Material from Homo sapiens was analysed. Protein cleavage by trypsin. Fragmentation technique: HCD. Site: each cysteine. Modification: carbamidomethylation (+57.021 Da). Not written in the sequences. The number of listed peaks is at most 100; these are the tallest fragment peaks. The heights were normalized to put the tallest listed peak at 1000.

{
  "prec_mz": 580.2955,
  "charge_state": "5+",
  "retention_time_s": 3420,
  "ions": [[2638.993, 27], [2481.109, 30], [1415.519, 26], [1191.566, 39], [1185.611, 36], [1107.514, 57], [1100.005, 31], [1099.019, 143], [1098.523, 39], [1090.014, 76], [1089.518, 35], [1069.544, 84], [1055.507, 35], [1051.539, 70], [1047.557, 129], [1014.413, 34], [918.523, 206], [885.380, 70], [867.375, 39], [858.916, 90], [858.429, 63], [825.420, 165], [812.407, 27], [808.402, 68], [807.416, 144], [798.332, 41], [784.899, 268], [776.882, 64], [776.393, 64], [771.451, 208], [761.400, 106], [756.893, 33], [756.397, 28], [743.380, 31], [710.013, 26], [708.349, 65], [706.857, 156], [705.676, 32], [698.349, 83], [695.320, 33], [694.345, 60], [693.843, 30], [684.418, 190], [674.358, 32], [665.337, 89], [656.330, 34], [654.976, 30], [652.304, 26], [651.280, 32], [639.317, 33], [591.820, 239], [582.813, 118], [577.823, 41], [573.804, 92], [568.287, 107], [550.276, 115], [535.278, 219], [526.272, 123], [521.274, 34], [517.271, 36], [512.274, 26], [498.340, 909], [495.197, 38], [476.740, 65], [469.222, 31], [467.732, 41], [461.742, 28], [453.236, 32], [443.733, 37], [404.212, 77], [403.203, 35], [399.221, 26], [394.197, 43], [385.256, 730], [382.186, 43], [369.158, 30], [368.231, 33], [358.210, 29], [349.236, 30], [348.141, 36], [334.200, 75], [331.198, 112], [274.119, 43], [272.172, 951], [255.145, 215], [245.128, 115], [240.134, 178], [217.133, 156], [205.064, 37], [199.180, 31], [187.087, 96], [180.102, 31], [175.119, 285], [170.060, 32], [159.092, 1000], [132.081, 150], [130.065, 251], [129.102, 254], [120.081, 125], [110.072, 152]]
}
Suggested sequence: EKPFHSVPFLM(+15.99)GVNNHEFSWLIPR - 0.99
Precursor mass error: -2.5 ppm
Matched intensity: 77%
Bonds covered: 16 of 23
Protein: Carboxylesterase 3 (CES3, Q6UWW8)
Protein positions: 331-354
Taxon: Homo sapiens
Precursor neutral mass: 2896.441 Da
Stretches of unproven order: E1-H5, S6-V7, N14-H16
Assigned peaks:
175.12 → y1
272.17 → y2
385.26 → y3
498.34 → y4
684.42 → y5
771.45 → y6
918.52 → y7
1047.56 → y8
706.86 → y11^2
756.40 → y12^2
784.90 → y13^2
858.43 → y14^2
639.32 → b5
825.42 → b7
461.74 → b8^2
1069.54 → b9
535.28 → b9^2
591.82 → b10^2
665.34 → b11^2
693.84 → b12^2
743.38 → b13^2
1107.51 → b19^2
255.15 → y2-17
368.23 → y3-17
334.20 → y5-17^2
698.35 → y11-17^2
776.39 → y13-17^2
240.13 → b2-18
708.35 → b6-18
807.42 → b7-18
808.40 → b7-17
404.21 → b7-18^2
453.24 → b8-17^2
1051.54 → b9-18
526.27 → b9-18^2
582.81 → b10-18^2
656.33 → b11-18^2
1055.51 → b18-17^2
1098.52 → b19-18^2
1099.02 → b19-17^2
1191.57 → b20-18^2
205.06 → internal M(+15.99)G
217.13 → internal PF-28
245.13 → internal PF
274.12 → internal SW
358.21 → internal PFL
382.19 → internal PFH
469.22 → internal PFHS
495.20 → internal NNHE
568.29 → internal PFHSV
110.07 → H immonium
120.08 → F immonium
159.09 → W immonium
756.89 → y12^2+i